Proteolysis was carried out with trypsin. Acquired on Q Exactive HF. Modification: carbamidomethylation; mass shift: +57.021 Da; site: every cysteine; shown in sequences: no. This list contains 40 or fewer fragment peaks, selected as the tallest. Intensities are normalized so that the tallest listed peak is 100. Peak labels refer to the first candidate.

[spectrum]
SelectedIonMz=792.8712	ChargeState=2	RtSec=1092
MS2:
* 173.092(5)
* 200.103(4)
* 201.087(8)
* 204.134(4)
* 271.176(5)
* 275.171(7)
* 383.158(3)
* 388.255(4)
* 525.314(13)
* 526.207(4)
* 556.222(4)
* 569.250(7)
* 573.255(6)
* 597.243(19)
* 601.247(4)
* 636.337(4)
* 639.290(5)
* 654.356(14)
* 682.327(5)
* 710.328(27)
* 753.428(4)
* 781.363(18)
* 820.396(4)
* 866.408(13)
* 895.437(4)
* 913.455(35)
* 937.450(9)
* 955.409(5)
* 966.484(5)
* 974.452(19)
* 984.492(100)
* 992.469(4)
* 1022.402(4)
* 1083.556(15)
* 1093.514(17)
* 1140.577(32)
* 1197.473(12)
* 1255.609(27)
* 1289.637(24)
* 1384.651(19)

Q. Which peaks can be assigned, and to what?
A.
173.092 a2
201.087 b2
204.134 y2
275.171 y3
388.255 y4
525.314 y5
526.207 int CVEH
573.255 a6
601.247 b6
654.356 y6
753.428 y7
895.437 y8-H2O
913.455 y8
966.484 y9-H2O
984.492 y9
1083.556 y10
1140.577 y11
1197.473 b11
1255.609 y12
1384.651 y13

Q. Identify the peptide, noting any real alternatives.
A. AEEDGVACVEHIAGK (almost certain, 99%)

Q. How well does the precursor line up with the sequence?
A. Since the calculated m/z is 792.8698, the error works out to +1.8 ppm.

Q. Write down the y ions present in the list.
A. y2, y3, y4, y5, y6, y7, y8, y9, y10, y11, y12 and y13.

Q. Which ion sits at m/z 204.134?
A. For m/z 204.134, the assignment is y2: the last 2 residues (GK), charge 1+.

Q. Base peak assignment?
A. The peak at m/z 984.492 is the ion y9, which here means the last 9 residues (ACVEHIAGK), charge 1+.